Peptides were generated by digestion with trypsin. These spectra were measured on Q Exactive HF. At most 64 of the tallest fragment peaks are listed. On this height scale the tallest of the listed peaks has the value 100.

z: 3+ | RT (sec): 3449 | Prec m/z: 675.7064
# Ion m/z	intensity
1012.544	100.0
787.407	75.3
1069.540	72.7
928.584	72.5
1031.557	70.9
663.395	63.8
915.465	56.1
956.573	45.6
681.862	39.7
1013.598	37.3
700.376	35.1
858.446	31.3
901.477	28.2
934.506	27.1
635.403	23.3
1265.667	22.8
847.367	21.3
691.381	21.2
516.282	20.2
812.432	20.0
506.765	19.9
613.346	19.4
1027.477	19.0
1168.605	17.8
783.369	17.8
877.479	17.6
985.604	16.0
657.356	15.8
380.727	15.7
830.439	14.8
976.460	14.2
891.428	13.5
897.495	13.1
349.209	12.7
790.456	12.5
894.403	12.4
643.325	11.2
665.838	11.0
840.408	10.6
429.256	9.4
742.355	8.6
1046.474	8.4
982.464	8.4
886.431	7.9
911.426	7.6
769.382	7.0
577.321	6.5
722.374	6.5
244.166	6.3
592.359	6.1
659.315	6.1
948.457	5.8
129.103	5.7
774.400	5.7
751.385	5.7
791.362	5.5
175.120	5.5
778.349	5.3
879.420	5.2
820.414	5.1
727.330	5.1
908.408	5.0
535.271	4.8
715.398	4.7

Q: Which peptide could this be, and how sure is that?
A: LRPPAGAPPVGPGASSGANPVR
Probability: 99%

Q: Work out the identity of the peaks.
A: 787.407 = y8 | 1069.540 = y12 | 663.395 = b7 | 915.465 = y10 | 956.573 = b10 | 681.862 = y15++ | 1013.598 = b11 | 700.376 = y7 | 858.446 = y9 | 635.403 = a7 | 1265.667 = y14 | 506.765 = y11++ | 613.346 = y6 | 1168.605 = y13 | 985.604 = a11 | 380.727 = b8++ | 429.256 = b9++ | 592.359 = b6 | 175.120 = y1 | 535.271 = y12++

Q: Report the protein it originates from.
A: Eukaryotic translation intiation factor,putative (BN1205_077200, B6KAY7, Toxoplasma gondii), residues 798 to 819.